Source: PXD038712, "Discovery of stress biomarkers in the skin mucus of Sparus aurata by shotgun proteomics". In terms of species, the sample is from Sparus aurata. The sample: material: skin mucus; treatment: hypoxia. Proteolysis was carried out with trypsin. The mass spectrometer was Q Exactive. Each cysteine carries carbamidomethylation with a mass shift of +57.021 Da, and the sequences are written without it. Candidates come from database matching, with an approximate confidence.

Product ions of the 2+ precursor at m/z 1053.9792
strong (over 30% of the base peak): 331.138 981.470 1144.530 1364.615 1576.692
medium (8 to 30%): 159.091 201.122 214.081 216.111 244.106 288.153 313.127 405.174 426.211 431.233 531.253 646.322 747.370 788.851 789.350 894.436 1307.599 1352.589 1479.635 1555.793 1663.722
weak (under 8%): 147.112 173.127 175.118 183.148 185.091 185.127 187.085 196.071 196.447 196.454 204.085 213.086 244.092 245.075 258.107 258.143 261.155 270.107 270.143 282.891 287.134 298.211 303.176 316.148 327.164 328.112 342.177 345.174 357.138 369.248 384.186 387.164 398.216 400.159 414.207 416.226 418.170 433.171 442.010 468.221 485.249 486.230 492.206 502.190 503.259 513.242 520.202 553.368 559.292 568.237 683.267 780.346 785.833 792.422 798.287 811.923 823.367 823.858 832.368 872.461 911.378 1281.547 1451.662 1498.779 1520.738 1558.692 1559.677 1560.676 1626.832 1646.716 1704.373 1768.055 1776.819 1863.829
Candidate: GWSLSPDGYYSFTSQQQR (99%)
PTMs: none
Formula: C94H131N25O31
Theoretical neutral mass: 2105.9443 Da
Error: -0.2 ppm
Cleavages seen: 16 of 17
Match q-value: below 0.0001
Organism: Sparus aurata
Measured neutral mass: 2105.944 Da
Fragment assignments:
  1576.692 y13
  981.470 y8
  1364.615 y11
  1144.530 y9
  331.138 b3
  1663.722 y14
  244.106 b2
  646.322 y5
  747.370 y6
  313.127 b3-18
  894.436 y7
  789.350 y13^2 M+1
  201.122 int(SL)
  1307.599 y10
  288.153 int(SLS)
  788.851 y13^2
  159.091 imm W
  216.111 a2
  531.253 b5
  1479.635 y12
  431.233 y3
  426.211 b4-18
  175.118 y1
  503.259 a5
  213.086 int(PD)
  832.368 y14^2
  559.292 y4
  1560.676 y13-17 M+1
  433.171 int(PDGY)
  513.242 b5-18
  303.176 y2
  270.107 int(PDG)
  1559.677 y13-17
  173.127 int(SL-28)
  270.143 int(SLS-18)
  1776.819 y15
  1863.829 y16
  1558.692 y13-18
  185.091 int(SP)
  414.207 y3-17
  683.267 int(PDGYYS)
  357.138 int(SPDG)
  823.367 y14-18^2
  823.858 y14-17^2